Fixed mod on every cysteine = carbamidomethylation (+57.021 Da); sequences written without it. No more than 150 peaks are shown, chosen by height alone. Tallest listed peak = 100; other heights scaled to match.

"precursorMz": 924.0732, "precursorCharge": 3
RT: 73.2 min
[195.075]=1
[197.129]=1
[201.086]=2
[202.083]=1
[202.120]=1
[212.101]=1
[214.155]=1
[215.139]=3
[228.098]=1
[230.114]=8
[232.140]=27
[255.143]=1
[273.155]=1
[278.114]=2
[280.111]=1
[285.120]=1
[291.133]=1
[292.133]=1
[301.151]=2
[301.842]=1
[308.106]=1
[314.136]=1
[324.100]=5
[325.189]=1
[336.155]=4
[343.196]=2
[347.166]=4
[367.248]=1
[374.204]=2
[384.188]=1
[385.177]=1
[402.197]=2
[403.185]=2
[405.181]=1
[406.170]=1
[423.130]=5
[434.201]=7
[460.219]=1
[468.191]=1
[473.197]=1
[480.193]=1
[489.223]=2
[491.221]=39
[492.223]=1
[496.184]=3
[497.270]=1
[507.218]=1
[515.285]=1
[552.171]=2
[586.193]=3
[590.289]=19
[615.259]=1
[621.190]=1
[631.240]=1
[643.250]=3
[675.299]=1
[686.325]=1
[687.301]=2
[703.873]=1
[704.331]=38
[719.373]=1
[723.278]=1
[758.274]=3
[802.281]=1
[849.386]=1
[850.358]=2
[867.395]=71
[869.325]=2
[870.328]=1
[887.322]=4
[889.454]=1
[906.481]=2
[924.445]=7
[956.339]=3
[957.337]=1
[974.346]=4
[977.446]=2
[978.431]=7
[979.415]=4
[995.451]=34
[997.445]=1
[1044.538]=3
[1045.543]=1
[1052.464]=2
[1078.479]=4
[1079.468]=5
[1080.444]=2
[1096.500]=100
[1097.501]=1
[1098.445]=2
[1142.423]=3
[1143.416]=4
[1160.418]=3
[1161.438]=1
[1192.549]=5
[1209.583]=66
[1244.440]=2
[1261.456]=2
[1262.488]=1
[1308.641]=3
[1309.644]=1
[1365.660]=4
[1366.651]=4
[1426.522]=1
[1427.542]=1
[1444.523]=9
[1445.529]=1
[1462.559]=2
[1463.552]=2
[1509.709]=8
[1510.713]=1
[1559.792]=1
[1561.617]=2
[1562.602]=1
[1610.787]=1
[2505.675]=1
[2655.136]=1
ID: TAYCFDESWTGSGVITQYNVGSDGR 0.99
Theoretical neutral mass: 2769.1977 Da
Explained intensity: 87%
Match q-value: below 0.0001
From protein: 6-phosphogluconolactonase (SMACR_07732, A0A8S8ZMK4)
Location: 70-94
Organism: Sordaria macrospora
Precursor neutral mass: 2769.198 Da
Annotation: internal IT-H2O (197.129), internal GSG (202.083), internal TQ-CO (202.120), internal TQ-H2O (212.101), internal IT (215.139), internal TQ (230.114), y2 (232.140), internal YN (278.114), internal CF-CO (280.111), internal GSGV (301.151), internal CF (308.106), internal YC (324.100), internal ITQ-H2O (325.189), b3 (336.155), internal ITQ (343.196), y3 (347.166), internal QYN (406.170), internal CFD (423.130), y4 (434.201), a4 (468.191), y9-H2O²⁺ (489.223), y5 (491.221), y5 isotope (492.223), b4 (496.184), internal TQYN (507.218), internal CFDE (552.171), internal YCFD (586.193), y6 (590.289), a5 (615.259), b5 (643.250), y7-H2O (686.325), y7-NH3 (687.301), y7 (704.331), b6 (758.274), y8-H2O (849.386), y8-NH3 (850.358), y8 (867.395), b7-H2O (869.325), b7-H2O isotope (870.328), b7 (887.322), b8-H2O (956.339), b8-H2O isotope (957.337), b8 (974.346), y9-H2O (977.446), y9-NH3 (978.431), y9 (995.451), y10-H2O (1078.479), y10-NH3 (1079.468), y10 (1096.500), y10 isotope (1097.501), b9-H2O (1142.423), b9 (1160.418), y11-NH3 (1192.549), y11 (1209.583), b10 (1261.456), y12 (1308.641), y12 isotope (1309.644), y13 (1365.660), b13-H2O (1444.523), b13-H2O isotope (1445.529), b13 (1462.559), b13 isotope (1463.552), y15 (1509.709), y15 isotope (1510.713), b14 (1561.617), y16 (1610.787)

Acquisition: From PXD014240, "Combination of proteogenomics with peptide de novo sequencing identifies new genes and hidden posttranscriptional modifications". The sample was sourced from Sordaria macrospora. Sample conditions: strain: R19027 (wild type); genotype: wild type; genome: PRJNA391581; material: mycelium; time: 7 days; medium: BMM liquid medium; method: trypsin digestion, pH 8. Protease used: trypsin.